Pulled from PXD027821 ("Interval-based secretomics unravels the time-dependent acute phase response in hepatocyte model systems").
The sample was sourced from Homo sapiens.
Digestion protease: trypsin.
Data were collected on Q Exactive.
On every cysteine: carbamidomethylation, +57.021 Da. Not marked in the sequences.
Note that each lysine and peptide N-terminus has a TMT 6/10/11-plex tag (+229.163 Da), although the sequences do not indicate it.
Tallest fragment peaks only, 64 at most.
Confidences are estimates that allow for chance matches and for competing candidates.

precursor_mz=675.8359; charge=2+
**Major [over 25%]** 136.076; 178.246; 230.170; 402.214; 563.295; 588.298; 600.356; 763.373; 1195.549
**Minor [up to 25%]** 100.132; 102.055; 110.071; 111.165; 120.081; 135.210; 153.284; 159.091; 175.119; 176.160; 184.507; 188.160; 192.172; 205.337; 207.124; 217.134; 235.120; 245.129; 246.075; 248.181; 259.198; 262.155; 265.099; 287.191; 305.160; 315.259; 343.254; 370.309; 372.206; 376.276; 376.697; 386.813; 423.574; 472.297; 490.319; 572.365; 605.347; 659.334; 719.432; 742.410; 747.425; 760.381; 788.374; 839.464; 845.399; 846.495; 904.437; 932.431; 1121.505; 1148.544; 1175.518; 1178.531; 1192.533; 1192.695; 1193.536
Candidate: GWDAEGSPFR
Reliability: almost certain
Modified residues: only the fixed ones
Formula: C58[13C]4H88N15[15N]O18
Calculated mass: 1349.6567 Da
Error: +0.4 ppm
Share of listed intensity explained: 41%
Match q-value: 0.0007
Source protein: NudC domain-containing protein 3 (NUDCD3, Q8IVD9)
Order not shown by the fragments: W2-D3, P8-F9
Fragment matches: 175.119 is y1 | 563.295 is y5 | 763.373 is y7 | 287.191 is b1 | 588.298 is b3 | 659.334 is b4 | 788.374 is b5 | 845.399 is b6 | 932.431 is b7 | 305.160 is y2-NH3 | 402.214 is y3-NH3 | 259.198 is a1 | 760.381 is a5 | 904.437 is a7 | 102.055 is E immonium | 120.081 is F immonium | 159.091 is W immonium | 230.170 is tag ion